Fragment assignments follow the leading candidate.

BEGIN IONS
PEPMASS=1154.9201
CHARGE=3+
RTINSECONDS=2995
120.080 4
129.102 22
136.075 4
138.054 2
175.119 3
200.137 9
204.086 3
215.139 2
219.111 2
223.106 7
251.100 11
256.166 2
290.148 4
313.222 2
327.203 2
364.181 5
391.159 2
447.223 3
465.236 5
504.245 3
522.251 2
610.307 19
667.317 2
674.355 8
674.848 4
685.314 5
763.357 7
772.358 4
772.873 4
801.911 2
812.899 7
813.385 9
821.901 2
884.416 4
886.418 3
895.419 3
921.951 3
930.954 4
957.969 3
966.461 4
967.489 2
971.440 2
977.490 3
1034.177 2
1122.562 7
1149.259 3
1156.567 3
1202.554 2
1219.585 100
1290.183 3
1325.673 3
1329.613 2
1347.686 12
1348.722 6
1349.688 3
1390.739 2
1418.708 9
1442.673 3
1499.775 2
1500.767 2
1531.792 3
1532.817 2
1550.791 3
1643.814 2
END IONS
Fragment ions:
m/z 120.080: imm. F
m/z 136.075: imm. Y
m/z 175.119: y1
m/z 200.137: int AK
m/z 215.139: int IT
m/z 219.111: int FA
m/z 223.106: a2
m/z 251.100: b2
m/z 256.166: int AAL
m/z 290.148: int FAA
m/z 313.222: int LAK
m/z 327.203: int AALA
m/z 364.181: b3
m/z 447.223: y4
m/z 465.236: b4
m/z 504.245: b5-18
m/z 522.251: b5
m/z 610.307: y11^2
m/z 667.317: b6-18
m/z 674.355: y12^2
m/z 685.314: b6
m/z 763.357: b14-18^2
m/z 772.358: b14^2
m/z 812.899: b15-18^2
m/z 813.385: b7
m/z 821.901: b15^2
m/z 884.416: b8
m/z 886.418: b16-18^2
m/z 895.419: b16^2
m/z 921.951: b17-18^2
m/z 930.954: b17^2
m/z 957.969: b18-17^2
m/z 966.461: b18^2
m/z 971.440: b9
m/z 1122.562: y10
m/z 1149.259: prec-17^3
m/z 1202.554: y11-17
m/z 1219.585: y11
m/z 1290.183: y24^2
m/z 1325.673: y25^2
m/z 1329.613: b12
m/z 1347.686: y12
m/z 1418.708: y13
m/z 1442.673: b13
m/z 1499.775: y28^2
m/z 1531.792: y14
Call: SYITGYQASKDDITVFAALAKPPTSQYVNASR
Estimated confidence: high, 99%
Calculated mass: 3461.7467 Da | Precursor error: -2.4 ppm | Bond coverage: 21 of 31 | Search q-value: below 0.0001 | Residues the ladder does not order: S1-Y2, K10-D12, P23-V28, N29-S31

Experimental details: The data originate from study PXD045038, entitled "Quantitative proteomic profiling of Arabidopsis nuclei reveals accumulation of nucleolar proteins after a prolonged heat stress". The biological material was derived from Arabidopsis thaliana. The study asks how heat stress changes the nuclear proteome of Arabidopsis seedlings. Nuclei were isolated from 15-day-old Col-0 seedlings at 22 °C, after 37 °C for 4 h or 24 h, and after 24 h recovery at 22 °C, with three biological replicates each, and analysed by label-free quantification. Sample conditions: strain: Col-0; material: seedling nuclei; time: 15-day-old seedlings; medium: MS medium with 1% sucrose; extract: nuclear protein extract. The proteins had been digested by trypsin. Recorded on Q Exactive Plus.